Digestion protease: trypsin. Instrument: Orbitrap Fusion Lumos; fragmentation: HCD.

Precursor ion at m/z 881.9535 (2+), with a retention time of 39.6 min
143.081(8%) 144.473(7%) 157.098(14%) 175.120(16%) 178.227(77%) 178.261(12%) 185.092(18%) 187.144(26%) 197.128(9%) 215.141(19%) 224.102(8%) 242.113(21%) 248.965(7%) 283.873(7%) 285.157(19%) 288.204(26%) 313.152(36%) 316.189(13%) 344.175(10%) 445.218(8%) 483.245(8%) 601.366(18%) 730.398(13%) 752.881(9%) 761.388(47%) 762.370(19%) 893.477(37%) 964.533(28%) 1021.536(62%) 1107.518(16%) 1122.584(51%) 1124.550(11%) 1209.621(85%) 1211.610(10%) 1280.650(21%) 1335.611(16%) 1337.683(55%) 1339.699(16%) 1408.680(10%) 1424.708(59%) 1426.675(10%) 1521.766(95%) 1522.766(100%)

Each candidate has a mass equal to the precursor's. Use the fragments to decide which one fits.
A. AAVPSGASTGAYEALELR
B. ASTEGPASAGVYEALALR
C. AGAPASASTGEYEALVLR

Select A (AAVPSGASTGAYEALELR). Matched fragment ions of the b and y series: 14 for A, 2 for B and 2 for C.

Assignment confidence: secure
Identified fragments:
* 1522.77 = y15 iso1
* 1521.77 = y15
* 1209.62 = y11
* 1021.54 = y9
* 1424.71 = y14
* 1337.68 = y13
* 1122.58 = y10
* 761.39 = y15 2+
* 893.48 = y7
* 313.15 = internal PSGA
* 288.20 = y2
* 242.11 = internal PSG
* 1280.65 = y12
* 185.09 = internal PS
* 601.37 = y5
* 175.12 = y1
* 157.10 = internal PS-CO
* 730.40 = y6
* 197.13 = internal VP
* 752.88 = y15-NH3 2+
* 224.10 = internal PSG-H2O
* 143.08 = b2